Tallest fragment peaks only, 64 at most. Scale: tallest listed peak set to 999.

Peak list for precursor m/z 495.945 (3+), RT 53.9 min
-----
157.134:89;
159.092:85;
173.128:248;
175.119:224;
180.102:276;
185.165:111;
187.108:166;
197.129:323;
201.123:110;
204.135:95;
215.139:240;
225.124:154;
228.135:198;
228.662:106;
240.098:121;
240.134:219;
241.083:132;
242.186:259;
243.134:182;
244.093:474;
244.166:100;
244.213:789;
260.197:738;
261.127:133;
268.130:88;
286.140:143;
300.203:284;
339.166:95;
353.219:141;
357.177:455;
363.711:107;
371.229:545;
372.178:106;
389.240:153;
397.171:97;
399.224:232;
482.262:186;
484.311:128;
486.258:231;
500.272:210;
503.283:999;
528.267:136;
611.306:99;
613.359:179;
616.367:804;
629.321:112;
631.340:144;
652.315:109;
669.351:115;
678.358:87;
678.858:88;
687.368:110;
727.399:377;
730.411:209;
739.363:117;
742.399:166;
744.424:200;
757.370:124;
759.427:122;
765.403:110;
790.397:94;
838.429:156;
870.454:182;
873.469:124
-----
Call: IKELEEQINELK (secure)
Modifications: none
Matched intensity: 46%
Backbone bonds with an ion: 9 of 11
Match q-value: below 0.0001
Taxon: Entamoeba histolytica
Order not shown by the fragments: I1-K2, L11-K12
Assignments: b2 at 242.186 | y2 at 260.197 | INE-18 internal at 339.166 | b3-18 at 353.219 | INE internal at 357.177 | y6-18^2+ at 363.711 | b3 at 371.229 | ELE internal at 372.178 | y3 at 389.240 | b4 at 484.311 | y4-17 at 486.258 | KELE internal at 500.272 | y4 at 503.283 | b5 at 613.359 | y5 at 616.367 | y11-17^2+ at 678.358 | y11-17^2+ iso1 at 678.858 | y6-17 at 727.399 | b6 at 742.399 | y6 at 744.424 | b7 at 870.454 | y7 at 873.469

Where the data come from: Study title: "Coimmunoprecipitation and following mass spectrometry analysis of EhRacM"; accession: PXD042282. Sample: Entamoeba histolytica HM-1:IMSS. Sample details: strain: HM-1:IMSS; material: trophozoites; genotype: HA-EhRacM overexpression; treatment: DSP crosslinking; medium: BIS medium; extract: anti-HA co-immunoprecipitation eluate. Proteolytic enzyme: trypsin. For these measurements the instrument was Orbitrap Fusion Lumos.